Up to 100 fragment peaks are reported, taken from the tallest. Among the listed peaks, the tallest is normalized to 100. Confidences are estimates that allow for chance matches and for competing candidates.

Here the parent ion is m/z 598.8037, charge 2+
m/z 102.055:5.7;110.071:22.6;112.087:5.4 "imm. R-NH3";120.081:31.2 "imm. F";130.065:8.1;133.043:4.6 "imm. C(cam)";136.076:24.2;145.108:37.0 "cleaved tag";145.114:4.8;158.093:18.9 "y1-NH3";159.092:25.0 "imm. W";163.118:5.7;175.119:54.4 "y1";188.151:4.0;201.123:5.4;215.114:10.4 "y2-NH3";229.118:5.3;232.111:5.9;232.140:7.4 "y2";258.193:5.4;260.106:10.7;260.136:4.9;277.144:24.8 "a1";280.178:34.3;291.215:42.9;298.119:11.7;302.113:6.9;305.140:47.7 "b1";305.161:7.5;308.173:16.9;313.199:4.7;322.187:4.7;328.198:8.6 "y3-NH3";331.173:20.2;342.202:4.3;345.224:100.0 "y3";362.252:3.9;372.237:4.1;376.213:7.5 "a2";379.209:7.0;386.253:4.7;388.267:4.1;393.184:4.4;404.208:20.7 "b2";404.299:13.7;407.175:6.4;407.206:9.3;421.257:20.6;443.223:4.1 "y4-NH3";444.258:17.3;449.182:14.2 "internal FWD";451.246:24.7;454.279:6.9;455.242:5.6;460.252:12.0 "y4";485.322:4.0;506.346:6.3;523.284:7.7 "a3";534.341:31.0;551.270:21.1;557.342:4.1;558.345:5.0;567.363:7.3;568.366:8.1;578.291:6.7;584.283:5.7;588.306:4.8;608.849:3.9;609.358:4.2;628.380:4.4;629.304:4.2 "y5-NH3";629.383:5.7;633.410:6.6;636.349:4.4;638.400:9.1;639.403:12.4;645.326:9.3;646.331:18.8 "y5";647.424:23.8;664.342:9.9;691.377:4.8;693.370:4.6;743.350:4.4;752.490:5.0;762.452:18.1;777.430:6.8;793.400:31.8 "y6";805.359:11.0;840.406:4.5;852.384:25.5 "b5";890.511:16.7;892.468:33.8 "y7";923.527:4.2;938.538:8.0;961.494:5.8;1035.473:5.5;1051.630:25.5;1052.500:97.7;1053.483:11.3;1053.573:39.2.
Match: (+144.10)-C(+57.02)VFWDLGR
P(correct): 0.99
Next best: -
Modified residues: an iTRAQ 4-plex tag on the N-terminus and carbamidomethylation on C1 | Theoretical neutral mass: 1195.5930 Da | Mass error: -0.1 ppm | Explained intensity: 39% | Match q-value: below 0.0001 | From protein: Adhesion G-protein coupled receptor G2 (Adgrg2, Q8CJ12) | Stretches of unproven order: none

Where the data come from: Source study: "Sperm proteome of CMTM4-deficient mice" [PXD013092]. The sample comes from Mus musculus. Cmtm4 knockout mice made by CRISPR-Cas9 show male infertility. Sperm proteins from pooled knockout and wild-type mice were compared by iTRAQ-labelled quantitative proteomics. Peptides were generated by digestion with trypsin. Instrument of acquisition: Q Exactive.